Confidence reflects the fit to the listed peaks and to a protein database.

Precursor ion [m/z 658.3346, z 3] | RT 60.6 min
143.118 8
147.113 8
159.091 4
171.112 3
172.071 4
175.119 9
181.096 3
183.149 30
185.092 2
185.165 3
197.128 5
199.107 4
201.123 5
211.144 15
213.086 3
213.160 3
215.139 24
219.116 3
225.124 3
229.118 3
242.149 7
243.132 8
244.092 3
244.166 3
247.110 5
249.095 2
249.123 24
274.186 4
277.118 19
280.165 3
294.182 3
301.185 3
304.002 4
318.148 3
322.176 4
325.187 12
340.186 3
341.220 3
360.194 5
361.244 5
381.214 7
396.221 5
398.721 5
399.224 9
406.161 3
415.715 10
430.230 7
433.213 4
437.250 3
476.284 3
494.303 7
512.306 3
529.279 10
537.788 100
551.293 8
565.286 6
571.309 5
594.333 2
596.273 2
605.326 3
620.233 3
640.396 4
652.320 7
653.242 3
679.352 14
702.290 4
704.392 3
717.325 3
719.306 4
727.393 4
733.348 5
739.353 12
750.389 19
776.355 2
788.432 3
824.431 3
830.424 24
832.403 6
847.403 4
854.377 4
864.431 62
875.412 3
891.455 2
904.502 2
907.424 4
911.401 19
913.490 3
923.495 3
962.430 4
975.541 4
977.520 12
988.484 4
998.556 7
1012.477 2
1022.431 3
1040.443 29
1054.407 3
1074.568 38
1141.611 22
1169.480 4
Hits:
1. NGDSVM(ox)VLPTIPEEEAKK | fairly confident, 90%
Calculated mass: 1971.9823 Da | Precursor mass error: -0.2 ppm | Explained intensity: 10% | Cleavages seen: 6 of 17 | Protein: Peroxiredoxin-6 (PRDX6, O77834) | Precursor neutral mass: 1971.982 Da | Stretches of unproven order: N1-G2, D3-M6, P9-I11, P12-K17
Peak labels:
| m/z | ion |
|---|---|
| 830.424 | y7 |
| 1141.611 | y10 |
| 415.715 | y7^2 |
| 147.113 | y1 |
| 571.309 | y10^2 |
| 172.071 | b2 |
| 719.306 | b7 |
| 620.233 | b6 |
| 1012.477 | b10-18 |
Probably co-isolated: ELPINAQNYVR, 2+, precursor 658.85. Ions: y1 175.119, b2 243.132, y2 274.186, b3 340.186, y3 437.250, y4 551.293, y5 679.352, y6 750.389, y7 864.431, y8 977.520, y9 1074.568

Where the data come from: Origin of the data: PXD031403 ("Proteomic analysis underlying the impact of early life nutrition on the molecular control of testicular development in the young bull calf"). The specimen is from Bos taurus. Sample conditions: material: testes parenchyma. Peptides were generated by digestion with trypsin. How were the spectra acquired? On Q Exactive, using HCD.